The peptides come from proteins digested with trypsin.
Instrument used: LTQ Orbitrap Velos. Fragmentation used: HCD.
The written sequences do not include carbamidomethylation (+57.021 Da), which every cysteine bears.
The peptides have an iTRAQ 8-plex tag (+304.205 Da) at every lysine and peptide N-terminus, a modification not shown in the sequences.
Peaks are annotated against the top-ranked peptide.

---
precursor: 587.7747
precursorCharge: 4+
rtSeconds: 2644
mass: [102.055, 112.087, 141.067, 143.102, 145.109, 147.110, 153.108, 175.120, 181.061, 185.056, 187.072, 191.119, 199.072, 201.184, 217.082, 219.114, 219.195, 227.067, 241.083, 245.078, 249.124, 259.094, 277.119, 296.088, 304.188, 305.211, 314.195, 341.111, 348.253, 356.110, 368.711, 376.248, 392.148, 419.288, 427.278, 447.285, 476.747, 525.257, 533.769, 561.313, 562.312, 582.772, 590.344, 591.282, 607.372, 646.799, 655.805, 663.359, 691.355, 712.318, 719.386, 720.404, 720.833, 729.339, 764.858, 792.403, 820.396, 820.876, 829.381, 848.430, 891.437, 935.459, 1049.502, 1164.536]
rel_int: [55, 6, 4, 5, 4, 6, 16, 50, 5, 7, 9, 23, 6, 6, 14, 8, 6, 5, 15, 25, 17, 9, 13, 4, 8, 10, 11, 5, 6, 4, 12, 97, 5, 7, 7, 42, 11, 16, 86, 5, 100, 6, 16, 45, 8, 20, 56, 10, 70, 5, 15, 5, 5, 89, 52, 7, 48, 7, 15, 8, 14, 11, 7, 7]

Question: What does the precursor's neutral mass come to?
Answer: Applying (m/z − 1.00728) × 4 yields 2347.070 Da.

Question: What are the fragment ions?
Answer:
175.12 y1
607.37 y4
304.19 y4^2+
368.71 y5^2+
476.75 y7^2+
533.77 y8^2+
591.28 y9^2+
655.81 y10^2+
729.34 y11^2+
764.86 y12^2+
829.38 y13^2+
376.25 b1
447.29 b2
562.31 b3
691.36 b4
820.40 b5
891.44 b6
314.20 y2-NH3
427.28 y3-NH3
590.34 y4-NH3
719.39 y5-NH3
848.43 y6-NH3
935.46 y7-NH3
1049.50 y8-NH3
525.26 y8-NH3^2+
1164.54 y9-NH3
582.77 y9-NH3^2+
646.80 y10-H2O^2+
720.83 y11-NH3^2+
820.88 y13-NH3^2+
348.25 a1
419.29 a2
663.36 a4
792.40 a5
187.07 int AD
191.12 int AF-CO
199.07 int SE-H2O
217.08 int SE
219.11 int AF
227.07 int DE-H2O
241.08 int EE-H2O
245.08 int DE
249.12 int FE-CO
259.09 int EE
277.12 int FE
392.15 int FED
102.06 imm. E
112.09 imm. R-NH3
305.21 tag ion

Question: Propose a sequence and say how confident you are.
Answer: {"AADEEAFEDNSEEYIRR": "fairly confident"}

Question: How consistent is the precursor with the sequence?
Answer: m/z calculated: 587.7791. Resulting error: -7.4 ppm.

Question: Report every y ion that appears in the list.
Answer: y1, y4, y5, y7, y8, y9, y10, y11, y12 and y13.

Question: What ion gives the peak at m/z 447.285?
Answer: m/z 447.285 is labelled b2, which refers to the first 2 residues (AA), charge 1+.